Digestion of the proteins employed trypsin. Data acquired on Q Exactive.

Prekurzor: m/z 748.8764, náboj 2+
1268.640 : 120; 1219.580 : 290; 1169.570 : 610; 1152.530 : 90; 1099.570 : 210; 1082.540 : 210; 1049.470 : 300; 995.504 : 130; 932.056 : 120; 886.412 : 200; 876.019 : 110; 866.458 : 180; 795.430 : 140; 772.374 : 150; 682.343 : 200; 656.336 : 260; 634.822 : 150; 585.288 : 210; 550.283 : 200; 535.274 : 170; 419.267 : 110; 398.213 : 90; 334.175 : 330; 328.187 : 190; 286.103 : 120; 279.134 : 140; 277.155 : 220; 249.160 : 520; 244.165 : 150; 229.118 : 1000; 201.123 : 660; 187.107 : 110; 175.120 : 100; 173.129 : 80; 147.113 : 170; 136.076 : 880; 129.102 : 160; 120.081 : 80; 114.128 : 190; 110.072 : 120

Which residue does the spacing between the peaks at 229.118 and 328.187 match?
Observed 99.069, residue mass 99.068, matched to valine (V).

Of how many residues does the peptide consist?
It has 13 residues.

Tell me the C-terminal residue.
Lysine [K].

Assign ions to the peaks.
- 110.072: imm H
- 120.081: imm F
- 129.102: y1-H2O
- 147.113: y1
- 187.107: int(VS)
- 201.123: a2
- 229.118: b2
- 328.187: b3
- 398.213: y3
- 535.274: y4
- 585.288: y10(2+)
- 634.822: y11(2+)
- 682.343: y5
- 795.430: y6
- 866.458: y7
- 995.504: y8
- 1082.540: y9
- 1169.570: y10
- 1268.640: y11

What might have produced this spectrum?
DLVSSEALFHNHK
Estimated confidence: 99%

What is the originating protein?
Spectrin alpha chain, erythrocytic 1 (Spta1, P08032), residues 293 to 305.